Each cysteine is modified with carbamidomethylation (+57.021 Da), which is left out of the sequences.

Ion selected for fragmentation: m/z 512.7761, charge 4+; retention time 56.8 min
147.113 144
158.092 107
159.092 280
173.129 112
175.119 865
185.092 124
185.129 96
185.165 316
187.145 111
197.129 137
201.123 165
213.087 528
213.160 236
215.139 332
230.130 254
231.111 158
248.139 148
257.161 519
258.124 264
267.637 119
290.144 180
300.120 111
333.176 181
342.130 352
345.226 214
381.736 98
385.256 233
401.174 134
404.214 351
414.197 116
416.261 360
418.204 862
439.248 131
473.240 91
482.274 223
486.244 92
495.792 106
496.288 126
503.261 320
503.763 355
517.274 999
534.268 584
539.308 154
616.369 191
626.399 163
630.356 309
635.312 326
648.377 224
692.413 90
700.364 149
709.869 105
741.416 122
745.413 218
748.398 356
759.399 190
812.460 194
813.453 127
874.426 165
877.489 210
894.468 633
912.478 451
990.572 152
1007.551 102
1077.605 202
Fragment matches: y(1)-NH3 (158.092) | y(1) (175.119) | y(2) (290.144) | internal SPD (300.120) | internal PDE (342.130) | y(3)-NH3 (401.174) | y(3) (418.204) | b(8)++ (439.248) | y(8)++ (486.244) | b(9)++ (495.792) | y(4) (517.274) | b(10)++ (539.308) | y(5) (630.356) | b(13)++ (709.869) | y(6) (759.399) | y(7) (874.426) | b(8) (877.489) | b(9) (990.572) | b(10) (1077.605)
Proposed peptide: KHLGQLAELSPDELVQDR
Estimated probability: 99%
Modifications: none; Calculated mass: 2047.0698 Da; Share of listed intensity explained: 34%; Cleavages seen: 10 of 17; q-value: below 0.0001; Protein match: Acetyl-coenzyme A carboxylase carboxyl transferase subunit alpha (accA, Q1D555); Organism: Myxococcus xanthus; Residues whose order the peaks leave open: K1-E8
Probable second peptide in the scan: KKIAWYEVLAGEK, 3+, precursor 512.29. Ions: y(1) (147.113) | y(3) (333.176) | y(4) (404.214) | y(6) (616.369) | y(7) (745.413)

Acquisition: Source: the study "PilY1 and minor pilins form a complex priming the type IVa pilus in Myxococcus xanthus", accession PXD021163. The sample originates from Myxococcus xanthus DK 1622. Proteins were proteolysed with trypsin. Measured on Q Exactive.